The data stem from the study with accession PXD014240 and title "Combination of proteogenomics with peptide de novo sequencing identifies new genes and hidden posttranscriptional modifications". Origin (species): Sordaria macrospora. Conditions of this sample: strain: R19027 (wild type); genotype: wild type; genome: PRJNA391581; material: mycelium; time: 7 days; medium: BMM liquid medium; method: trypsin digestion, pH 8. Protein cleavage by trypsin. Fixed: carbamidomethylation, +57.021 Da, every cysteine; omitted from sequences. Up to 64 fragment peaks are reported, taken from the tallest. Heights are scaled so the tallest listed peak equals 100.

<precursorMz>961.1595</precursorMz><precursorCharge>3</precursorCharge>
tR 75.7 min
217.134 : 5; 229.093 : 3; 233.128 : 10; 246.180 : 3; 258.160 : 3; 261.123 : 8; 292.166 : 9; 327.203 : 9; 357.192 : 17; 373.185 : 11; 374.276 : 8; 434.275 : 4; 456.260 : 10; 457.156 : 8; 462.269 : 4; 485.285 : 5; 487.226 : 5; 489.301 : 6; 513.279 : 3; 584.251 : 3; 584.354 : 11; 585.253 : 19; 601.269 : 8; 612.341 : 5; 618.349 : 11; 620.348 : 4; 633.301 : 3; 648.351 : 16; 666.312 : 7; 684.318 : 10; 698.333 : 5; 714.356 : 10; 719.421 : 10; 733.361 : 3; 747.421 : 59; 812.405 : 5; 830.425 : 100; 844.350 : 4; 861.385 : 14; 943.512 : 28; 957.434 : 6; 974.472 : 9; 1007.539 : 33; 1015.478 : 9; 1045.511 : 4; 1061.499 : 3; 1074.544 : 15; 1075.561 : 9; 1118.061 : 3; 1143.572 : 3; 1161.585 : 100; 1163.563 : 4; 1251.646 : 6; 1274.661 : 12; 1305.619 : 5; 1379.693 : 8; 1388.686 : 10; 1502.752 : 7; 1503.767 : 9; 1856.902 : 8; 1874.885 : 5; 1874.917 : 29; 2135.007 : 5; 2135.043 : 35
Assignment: YKGLWVPYPFQNNISMLPDEDKVK
Assignment confidence: 0.99
Competing matches: -
PTMs: none; Calculated monoisotopic mass: 2880.4520 Da; Cleavages seen: 18 of 23; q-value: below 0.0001; Taxon: Sordaria macrospora; Stretches of unproven order: Y1-K2, G3-L4, P7-Y8, P9-F10, V23-K24
Assigned peaks: internal-NN = 229.093 | internal-PY-CO = 233.128 | y2 = 246.180 | internal-PY = 261.123 | b2 = 292.166 | internal-GLW = 357.192 | internal-PFQ = 373.185 | y3 = 374.276 | a4 = 434.275 | internal-GLWV = 456.260 | internal-PDED = 457.156 | b4 = 462.269 | internal-KGLW = 485.285 | internal-PFQN = 487.226 | y4 = 489.301 | internal-PDEDK = 585.253 | internal-PFQNN = 601.269 | y5 = 618.349 | internal-PYPFQ = 633.301 | b5 = 648.351 | internal-PDEDKV = 684.318 | internal-PFQNNI = 714.356 | a6 = 719.421 | y6 = 733.361 | b6 = 747.421 | y7-H2O = 812.405 | y7 = 830.425 | y8 = 943.512 | b8 = 1007.539 | y9 = 1074.544 | y10-H2O = 1143.572 | y10 = 1161.585 | b10 = 1251.646 | y11 = 1274.661 | b11 = 1379.693 | y12 = 1388.686 | y13 = 1502.752 | y13 13C = 1503.767 | y16-H2O = 1856.902 | y16 = 1874.917 | y18 = 2135.043